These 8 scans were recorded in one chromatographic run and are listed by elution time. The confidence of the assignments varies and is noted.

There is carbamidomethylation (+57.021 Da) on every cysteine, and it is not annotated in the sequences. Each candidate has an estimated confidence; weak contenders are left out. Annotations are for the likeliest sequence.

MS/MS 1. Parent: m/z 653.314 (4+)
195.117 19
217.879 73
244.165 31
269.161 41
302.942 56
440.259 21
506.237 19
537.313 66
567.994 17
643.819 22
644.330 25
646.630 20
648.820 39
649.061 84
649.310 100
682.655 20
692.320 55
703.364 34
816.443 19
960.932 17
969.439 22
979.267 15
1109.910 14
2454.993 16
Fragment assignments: y4 = 440.259, y5 = 537.313, y5^2 = 269.161, b8^2 = 506.237, precursor-18^4 = 648.820, precursor-17^4 = 649.061, precursor-17^4 13C = 649.310
Ranking:
1. SYREFRGDDGRGGGTGGPNHPPAPR (confidence 0.60)

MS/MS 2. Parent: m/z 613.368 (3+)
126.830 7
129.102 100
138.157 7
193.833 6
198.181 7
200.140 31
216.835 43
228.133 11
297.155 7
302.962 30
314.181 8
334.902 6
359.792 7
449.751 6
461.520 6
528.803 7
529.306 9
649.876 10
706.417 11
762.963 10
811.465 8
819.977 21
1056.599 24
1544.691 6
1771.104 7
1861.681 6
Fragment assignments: y9 = 1056.599, y9^2 = 528.803, y11^2 = 649.876, y12^2 = 706.417, y13^2 = 762.963, y14^2 = 819.977, b2 = 200.140, b3 = 314.181, y1-18 = 129.102, y14-17^2 = 811.465, b3-17 = 297.155
Ranking:
1. AKNILNKPEVNQKLTK (confidence 0.90)
Modified residues: none
Chemical formula: C81H144N24O24
Bond coverage: 5 of 15
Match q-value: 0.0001
Residues whose order the peaks leave open: A1-K2, N6-K7, P8-K16

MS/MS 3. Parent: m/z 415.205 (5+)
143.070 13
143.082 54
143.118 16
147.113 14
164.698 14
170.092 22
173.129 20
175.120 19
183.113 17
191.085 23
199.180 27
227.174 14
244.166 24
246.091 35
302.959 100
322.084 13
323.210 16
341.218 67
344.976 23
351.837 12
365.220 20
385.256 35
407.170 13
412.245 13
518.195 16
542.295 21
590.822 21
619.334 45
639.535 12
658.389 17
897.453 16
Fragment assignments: y1 = 147.113, y2 = 244.166, y3 = 341.218, y9^2 = 542.295, y10^2 = 590.822, y11^2 = 619.334, b2 = 246.091, y3-18 = 323.210
Ranking:
1. NMSGQVSMGPAFIHHHPPK (confidence 0.90)
Modified residues: none
Chemical formula: C91H138N28O24S2
Bond coverage: 7 of 18
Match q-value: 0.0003
Residues whose order the peaks leave open: N1-M2, S3-M8, A11-H16

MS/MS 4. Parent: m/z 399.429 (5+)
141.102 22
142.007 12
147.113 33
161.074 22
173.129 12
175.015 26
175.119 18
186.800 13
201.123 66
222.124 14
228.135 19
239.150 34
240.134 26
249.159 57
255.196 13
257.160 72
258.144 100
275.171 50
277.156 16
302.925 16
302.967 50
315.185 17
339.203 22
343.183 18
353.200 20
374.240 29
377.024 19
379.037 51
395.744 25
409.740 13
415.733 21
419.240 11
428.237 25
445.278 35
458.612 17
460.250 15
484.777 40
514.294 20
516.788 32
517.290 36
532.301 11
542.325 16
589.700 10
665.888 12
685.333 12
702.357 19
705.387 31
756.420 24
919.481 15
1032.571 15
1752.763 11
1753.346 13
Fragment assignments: y1 = 147.113, y2 = 275.171, y3 = 374.240, y5 = 532.301, b2 = 277.156, b6 = 705.387, b6^2 = 353.200, b7^2 = 409.740, b9 = 1032.571, b9^2 = 516.788, b12^2 = 665.888, y2-18 = 257.160, y2-17 = 258.144, y5-18 = 514.294, y7-18 = 702.357, y8-18^2 = 415.733, a2 = 249.159, b9^2 13C = 517.290
Ranking:
1. IYKKGDIVDIKGMGTVQK (confidence 0.99)
Modified residues: none
Chemical formula: C89H153N23O26S
Bond coverage: 9 of 17
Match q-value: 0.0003
Residues whose order the peaks leave open: I1-Y2, K3-D6, V8-D9, I10-G12, G14-T15

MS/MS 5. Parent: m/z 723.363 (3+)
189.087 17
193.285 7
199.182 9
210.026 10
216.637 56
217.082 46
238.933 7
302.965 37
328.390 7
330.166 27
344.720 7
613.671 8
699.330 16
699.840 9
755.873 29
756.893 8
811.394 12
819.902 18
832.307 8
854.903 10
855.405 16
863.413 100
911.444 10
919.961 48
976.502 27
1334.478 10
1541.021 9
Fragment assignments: y11^2 = 699.330, y12^2 = 755.873, y13^2 = 819.902, y14^2 = 863.413, y15^2 = 919.961, y16^2 = 976.502, b2 = 217.082, b3 = 330.166, y13-17^2 = 811.394, y14-17^2 = 854.903, y15-17^2 = 911.444, a2 = 189.087, y14-17^2 13C = 855.405
Ranking:
1. SELLSQLQQHEEESRAQR (confidence 0.90)
Modified residues: none
Chemical formula: C88H146N30O34
Bond coverage: 6 of 17
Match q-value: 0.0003
Residues whose order the peaks leave open: S1-E2, Q8-R18

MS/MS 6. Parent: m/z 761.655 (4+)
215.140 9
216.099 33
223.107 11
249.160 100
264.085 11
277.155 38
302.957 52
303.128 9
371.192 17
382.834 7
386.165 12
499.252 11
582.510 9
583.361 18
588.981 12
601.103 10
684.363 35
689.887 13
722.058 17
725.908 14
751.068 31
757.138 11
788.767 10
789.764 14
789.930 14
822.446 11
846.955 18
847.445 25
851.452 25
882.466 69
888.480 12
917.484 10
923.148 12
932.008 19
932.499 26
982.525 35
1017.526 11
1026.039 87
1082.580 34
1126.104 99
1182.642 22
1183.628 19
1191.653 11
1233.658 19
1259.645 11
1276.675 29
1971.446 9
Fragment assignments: y12^2 = 689.887, y14^2 = 789.930, y15^2 = 846.955, y16^2 = 882.466, y17^2 = 932.008, y18^2 = 982.525, y19^2 = 1026.039, y19^3 = 684.363, y20^2 = 1082.580, y20^3 = 722.058, y21^2 = 1126.104, y21^3 = 751.068, y22^2 = 1182.642, y22^3 = 788.767, y23^3 = 822.446, y24^2 = 1276.675, y24^3 = 851.452, y26^3 = 923.148, b2 = 277.155, y19-17^2 = 1017.526, a2 = 249.160, int. TL = 215.140, int. SQ = 216.099, int. SQS = 303.128, int. ANEA = 386.165
Ranking:
1. IYSQSTLSLSTVANEAHNNLGVKRPTSR (confidence 0.90)
Modified residues: none
Chemical formula: C129H215N41O44
Bond coverage: 13 of 27
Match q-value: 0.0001
Residues whose order the peaks leave open: I1-Y2, S3-Q4, E15-A16, H17-R28

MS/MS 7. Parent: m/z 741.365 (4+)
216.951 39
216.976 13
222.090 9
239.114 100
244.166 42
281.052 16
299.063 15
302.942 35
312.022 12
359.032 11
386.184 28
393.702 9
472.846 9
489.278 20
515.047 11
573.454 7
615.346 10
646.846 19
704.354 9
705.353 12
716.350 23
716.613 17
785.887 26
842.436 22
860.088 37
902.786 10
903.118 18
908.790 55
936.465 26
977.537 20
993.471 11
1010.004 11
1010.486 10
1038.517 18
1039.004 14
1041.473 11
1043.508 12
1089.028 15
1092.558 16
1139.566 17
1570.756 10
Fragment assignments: y2 = 244.166, y5 = 615.346, y8 = 977.537, y8^2 = 489.278, y9 = 1092.558, y11^2 = 646.846, y12^2 = 704.354, y13 = 1570.756, y13^2 = 785.887, y14^2 = 842.436, y16^2 = 936.465, y17^2 = 1010.004, y18^2 = 1038.517, y19^2 = 1089.028, y20^2 = 1139.566, y25^3 = 908.790, b2 = 239.114, b3 = 386.184, b8^2 = 393.702, b19^2 = 993.471
Ranking:
1. THFGGGKTTGFGMIYDSLDYAKKNEPK (confidence 0.99)
Modified residues: none
Chemical formula: C133H200N34O41S
Bond coverage: 15 of 26
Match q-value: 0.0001
Residues whose order the peaks leave open: T1-H2, G4-K7, G12-M13, S17-L18, Y20-K22, K23-E25, P26-K27

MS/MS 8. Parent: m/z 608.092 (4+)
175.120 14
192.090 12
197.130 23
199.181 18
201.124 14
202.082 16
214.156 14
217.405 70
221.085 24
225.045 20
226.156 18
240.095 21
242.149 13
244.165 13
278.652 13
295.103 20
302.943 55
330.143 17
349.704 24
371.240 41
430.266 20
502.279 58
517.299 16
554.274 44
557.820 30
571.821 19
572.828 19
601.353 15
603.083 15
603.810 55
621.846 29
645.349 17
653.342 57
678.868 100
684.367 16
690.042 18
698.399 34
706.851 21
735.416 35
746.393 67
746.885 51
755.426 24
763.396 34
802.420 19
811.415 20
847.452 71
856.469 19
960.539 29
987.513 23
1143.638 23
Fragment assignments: y4 = 430.266, y5 = 517.299, y6 = 645.349, y7 = 746.393, y8 = 847.452, y9 = 960.539, b9^2 = 557.820, b10^2 = 621.846, b11^2 = 678.868, b12^2 = 735.416, b6-18 = 755.426
Ranking:
1. KKKEQMIDLQNLLTTQSPSVK (confidence 0.90)
Modified residues: none
Chemical formula: C105H185N29O34S
Bond coverage: 9 of 20
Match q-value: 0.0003
Residues whose order the peaks leave open: K1-L9, P18-K21

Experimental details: organism=Homo sapiens. Recorded for this sample: strain: HEK293; material: cells; extract: FLAG immunoprecipitation. Peptides were generated by digestion with trypsin. For these measurements the instrument was Q Exactive HF and fragmentation was done by HCD.